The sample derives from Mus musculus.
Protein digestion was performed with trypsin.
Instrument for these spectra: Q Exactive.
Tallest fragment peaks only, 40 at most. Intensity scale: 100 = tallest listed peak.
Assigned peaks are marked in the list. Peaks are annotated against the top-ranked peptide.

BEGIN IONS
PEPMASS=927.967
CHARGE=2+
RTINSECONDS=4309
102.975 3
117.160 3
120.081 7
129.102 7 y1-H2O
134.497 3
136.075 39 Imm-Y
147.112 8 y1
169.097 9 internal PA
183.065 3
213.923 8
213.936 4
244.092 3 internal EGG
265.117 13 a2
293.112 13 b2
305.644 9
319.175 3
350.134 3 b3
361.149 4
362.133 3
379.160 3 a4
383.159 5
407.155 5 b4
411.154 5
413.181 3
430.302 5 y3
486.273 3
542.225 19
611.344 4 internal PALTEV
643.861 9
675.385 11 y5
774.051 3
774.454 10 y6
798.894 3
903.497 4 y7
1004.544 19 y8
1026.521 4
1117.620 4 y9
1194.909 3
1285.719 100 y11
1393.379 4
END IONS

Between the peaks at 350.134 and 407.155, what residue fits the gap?
The spacing of 57.021 matches glycine (G), whose residue mass is 57.021.

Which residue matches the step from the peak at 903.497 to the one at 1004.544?
The spacing of 101.047 matches threonine (T), whose residue mass is 101.048.

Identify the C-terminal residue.
Lysine (K)

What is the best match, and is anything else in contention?
YEGGYPALTEVMNK(ac)LK
Match confidence: 99%

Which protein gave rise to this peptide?
Protein NipSnap homolog 2 (Nipsnap2, O55126), residues 125 to 140.